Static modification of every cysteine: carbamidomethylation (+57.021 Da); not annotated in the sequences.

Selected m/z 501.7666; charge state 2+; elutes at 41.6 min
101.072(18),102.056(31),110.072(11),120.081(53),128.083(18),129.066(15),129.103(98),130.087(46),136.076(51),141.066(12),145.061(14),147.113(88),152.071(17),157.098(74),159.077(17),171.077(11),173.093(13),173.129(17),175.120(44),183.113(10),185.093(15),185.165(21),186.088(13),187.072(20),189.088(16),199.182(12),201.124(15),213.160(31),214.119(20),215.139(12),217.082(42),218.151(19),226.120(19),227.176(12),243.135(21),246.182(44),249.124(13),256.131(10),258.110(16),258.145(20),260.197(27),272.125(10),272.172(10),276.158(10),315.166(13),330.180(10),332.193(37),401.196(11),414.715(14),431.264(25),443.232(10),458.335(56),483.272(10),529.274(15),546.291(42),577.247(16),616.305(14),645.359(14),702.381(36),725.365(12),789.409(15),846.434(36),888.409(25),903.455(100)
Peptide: VGGSGVN(deam)VNAK (99%)
Mods: deamidation on N7
Theoretical neutral mass: 1001.5142 Da
Matched intensity: 45%
Protein: Neuroblast differentiation-associated protein AHNAK (AHNAK, Q09666)
Position in protein: 253-263
Species: Homo sapiens
Precursor neutral mass: 1001.519 Da
Order not shown by the fragments: none
Interpreted peaks: 903.455 = y10 | 129.103 = a2 | 147.113 = y1 | 157.098 = b2 | 130.087 = y1-NH3 | 546.291 = y5 | 332.193 = y3 | 846.434 = y9 | 702.381 = y7 | 431.264 = y4 | 214.119 = b3 | 218.151 = y2 | 201.124 = y2-NH3 | 789.409 = y8 | 645.359 = y6 | 414.715 = y9-H2O(2+) | 145.061 = internal-GS | 186.088 = internal-NA | 315.166 = y3-NH3 | 272.125 = internal-GVN(deam)

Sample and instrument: The sample material stems from Homo sapiens. Sample conditions: material: cells; extract: HLA class I bound peptides (immunoprecipitation); fraction: SCX fraction 1. Ion dissociation was performed by HCD.